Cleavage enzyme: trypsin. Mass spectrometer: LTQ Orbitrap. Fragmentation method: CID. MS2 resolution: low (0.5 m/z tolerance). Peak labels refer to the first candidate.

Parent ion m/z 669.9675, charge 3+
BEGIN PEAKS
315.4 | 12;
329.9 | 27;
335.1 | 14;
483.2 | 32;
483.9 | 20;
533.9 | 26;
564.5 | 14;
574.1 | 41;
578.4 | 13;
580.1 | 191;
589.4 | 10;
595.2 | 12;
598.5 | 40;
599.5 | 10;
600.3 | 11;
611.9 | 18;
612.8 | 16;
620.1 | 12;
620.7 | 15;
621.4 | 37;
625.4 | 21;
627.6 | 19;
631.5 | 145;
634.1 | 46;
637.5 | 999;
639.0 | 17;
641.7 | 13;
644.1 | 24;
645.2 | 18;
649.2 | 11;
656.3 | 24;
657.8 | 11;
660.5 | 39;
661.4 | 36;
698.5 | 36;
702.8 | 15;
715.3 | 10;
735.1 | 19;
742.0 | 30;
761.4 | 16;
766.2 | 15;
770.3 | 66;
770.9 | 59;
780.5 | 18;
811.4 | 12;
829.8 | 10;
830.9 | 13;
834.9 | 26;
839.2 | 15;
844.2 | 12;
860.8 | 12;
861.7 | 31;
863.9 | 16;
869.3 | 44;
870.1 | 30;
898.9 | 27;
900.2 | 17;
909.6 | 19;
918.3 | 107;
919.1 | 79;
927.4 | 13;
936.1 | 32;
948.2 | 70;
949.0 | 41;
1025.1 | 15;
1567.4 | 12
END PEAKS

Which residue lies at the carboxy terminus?
Lysine (K)

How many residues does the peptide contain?
19 residues in total.

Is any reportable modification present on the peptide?
Yes: phosphorylation on S3.

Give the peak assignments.
y9 2+: 483.2
y10 2+ +T: 533.9
y11 2+ +E: 598.5
y12 2+ +A: 634.1
y13 2+ +E: 698.5
y15 2+ +GS: 770.3
y16 2+ +E: 834.9
y17 2+ +S[Phospho]: 918.3
y17-H3PO4 2+: 869.3
y17-H3PO4 3+: 580.1
b7-H3PO4: 644.1
precursor-H3PO4 3+: 637.5

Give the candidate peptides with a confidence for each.
TAS[Phospho]EGSEAETPEAPKQPAK 0.90

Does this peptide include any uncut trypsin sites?
1, namely after K15.

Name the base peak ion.
The signal at m/z 637.5 is annotated precursor-H3PO4 3+: the whole peptide after loss of phosphoric acid.

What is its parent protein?
La-related protein 7 (Larp7, Q05CL8), residues 251 to 269.

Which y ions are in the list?
y9, y10, y11, y12, y13, y15, y16 and y17.